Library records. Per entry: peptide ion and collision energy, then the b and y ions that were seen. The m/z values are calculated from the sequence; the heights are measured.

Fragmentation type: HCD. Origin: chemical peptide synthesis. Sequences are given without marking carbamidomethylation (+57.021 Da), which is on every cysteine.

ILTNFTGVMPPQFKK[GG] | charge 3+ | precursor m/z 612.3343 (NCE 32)
BEGIN PEAKS
227.175 14 b2
261.156 13 y1
328.223 3 b3
381.219 18 y5^2
389.251 9 y2
429.745 84 y6^2
536.319 9 y3
664.378 7 y4
747.404 9 b7
761.430 53 y5
846.472 9 b8
858.483 100 y6
861.456 5 y14^2
989.524 11 y7
END PEAKS

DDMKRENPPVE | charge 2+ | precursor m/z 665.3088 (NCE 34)
BEGIN PEAKS
148.060 29 y1
231.061 10 b2
247.129 3 y2
344.182 28 y3
362.102 1 b3
388.174 2 b6^2
441.234 100 y4
445.195 10 b7^2
493.722 71 b8^2
542.248 50 b9^2
550.282 17 y9^2
555.277 1 y5
591.782 42 b10^2
607.795 7 y10^2
646.298 4 b5
775.340 6 b6
840.421 8 y7
889.383 56 b7
968.516 4 y8
986.436 13 b8
1182.557 1 b10
END PEAKS

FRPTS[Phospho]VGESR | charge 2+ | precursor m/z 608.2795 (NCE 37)
BEGIN PEAKS
175.119 39 y1
262.151 100 y2
304.177 79 b2
448.215 17 y4
456.695 5 y8^2
502.277 6 b4
547.283 22 y5
912.382 7 y8
END PEAKS

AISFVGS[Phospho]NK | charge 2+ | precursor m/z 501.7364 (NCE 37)
BEGIN PEAKS
147.113 94 y1
185.128 100 b2
261.156 49 y2
272.160 27 b3
584.244 19 y5
818.344 21 y7
END PEAKS

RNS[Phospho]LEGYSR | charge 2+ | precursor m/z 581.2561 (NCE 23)
BEGIN PEAKS
175.119 24 y1
262.151 27 y2
271.151 64 b2
425.214 13 y3
438.150 49 b3
482.236 91 y4
611.278 50 y5
680.276 64 b5
724.362 100 y6
737.298 11 b6
891.361 50 y7
900.361 31 b7
987.393 9 b8
1005.404 11 y8
END PEAKS

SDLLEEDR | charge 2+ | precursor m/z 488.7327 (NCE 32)
BEGIN PEAKS
175.119 25 y1
203.066 27 b2
290.146 17 y2
316.150 29 b3
331.161 3 y5^2
419.188 23 y3
548.231 100 y4
661.315 99 y5
774.399 39 y6
889.426 5 y7
END PEAKS